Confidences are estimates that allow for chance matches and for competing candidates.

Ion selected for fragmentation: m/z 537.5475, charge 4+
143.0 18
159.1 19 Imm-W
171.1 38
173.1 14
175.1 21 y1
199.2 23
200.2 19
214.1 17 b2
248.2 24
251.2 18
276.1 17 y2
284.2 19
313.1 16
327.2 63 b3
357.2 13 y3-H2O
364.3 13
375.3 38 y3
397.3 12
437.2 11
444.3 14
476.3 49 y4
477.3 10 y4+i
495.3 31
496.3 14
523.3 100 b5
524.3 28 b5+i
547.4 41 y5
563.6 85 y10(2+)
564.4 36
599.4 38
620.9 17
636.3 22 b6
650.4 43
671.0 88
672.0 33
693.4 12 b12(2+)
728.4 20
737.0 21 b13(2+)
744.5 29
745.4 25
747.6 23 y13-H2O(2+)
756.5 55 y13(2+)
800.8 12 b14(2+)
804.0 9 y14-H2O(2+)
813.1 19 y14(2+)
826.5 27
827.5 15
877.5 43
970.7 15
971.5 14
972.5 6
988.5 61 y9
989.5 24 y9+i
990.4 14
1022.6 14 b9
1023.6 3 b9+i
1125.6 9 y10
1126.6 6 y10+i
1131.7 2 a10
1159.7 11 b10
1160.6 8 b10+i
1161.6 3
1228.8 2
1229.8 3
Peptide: GRIPVLSWIHPESQATVTR (very strong, 99%)
Elemental formula: C96H155N29O27
Monoisotopic mass: 2146.1647 Da
Error: -1.8 ppm
Bond coverage: 13 of 18
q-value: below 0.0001
Source protein: Phosphatidylinositol-3,5-bisphosphate 3-phosphatase MTMR2 (Mtmr2, Q9Z2D1)
Residues: 265-283
Protein's organism: Mus musculus
Observed mass: 2146.161 Da
Stretches of unproven order: G1-R2, P4-V5, S7-I9, P11-E12

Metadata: The sample was obtained from Mus musculus. Sample conditions: strain: Swiss; material: brain synaptic membrane fraction; time: postnatal day 15. The proteins underwent trypsin digestion. MS/MS on Orbitrap Fusion, fragmentation by HCD. Fragment m/z values are accurate only to about 0.5.